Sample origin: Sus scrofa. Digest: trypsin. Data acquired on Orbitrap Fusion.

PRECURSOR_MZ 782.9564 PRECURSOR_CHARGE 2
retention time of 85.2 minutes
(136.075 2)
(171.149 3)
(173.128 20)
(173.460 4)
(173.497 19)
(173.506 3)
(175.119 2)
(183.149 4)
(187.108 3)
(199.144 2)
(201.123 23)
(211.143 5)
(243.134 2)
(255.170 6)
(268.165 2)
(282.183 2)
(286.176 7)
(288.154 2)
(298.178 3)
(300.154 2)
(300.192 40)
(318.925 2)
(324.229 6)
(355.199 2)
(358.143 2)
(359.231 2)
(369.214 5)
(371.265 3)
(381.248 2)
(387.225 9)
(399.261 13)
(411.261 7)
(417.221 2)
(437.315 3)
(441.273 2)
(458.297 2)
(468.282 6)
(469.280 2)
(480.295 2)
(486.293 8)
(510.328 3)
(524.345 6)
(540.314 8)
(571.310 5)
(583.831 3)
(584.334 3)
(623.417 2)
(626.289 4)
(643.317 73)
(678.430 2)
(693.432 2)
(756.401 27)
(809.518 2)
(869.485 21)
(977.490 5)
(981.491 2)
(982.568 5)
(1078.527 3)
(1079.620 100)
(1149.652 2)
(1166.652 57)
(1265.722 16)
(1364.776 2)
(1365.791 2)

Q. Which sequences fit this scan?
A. SIVVSPILIPENQR - 99%

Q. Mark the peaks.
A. 1079.62 -> y9 | 643.32 -> y5 | 1166.65 -> y10 | 300.19 -> b3 | 756.40 -> y6 | 201.12 -> b2 | 869.49 -> y7 | 173.13 -> a2 | 1265.72 -> y11 | 399.26 -> b4 | 486.29 -> b5 | 540.31 -> y9(2+) | 286.18 -> internal VVS | 411.26 -> internal SPIL | 324.23 -> internal PIL | 468.28 -> b5-H2O | 982.57 -> y8 | 211.14 -> internal PI | 183.15 -> internal PI-CO | 626.29 -> y5-NH3 | 171.15 -> internal VV-CO | 187.11 -> internal VS | 437.32 -> internal PILI | 584.33 -> y10(2+) M+1 | 583.83 -> y10(2+) | 371.27 -> a4 | 298.18 -> internal SPI | 417.22 -> y3 | 199.14 -> internal VV | 268.17 -> internal VVS-H2O | 458.30 -> a5 | 282.18 -> b3-H2O | 175.12 -> y1 | 809.52 -> b8 | 381.25 -> b4-H2O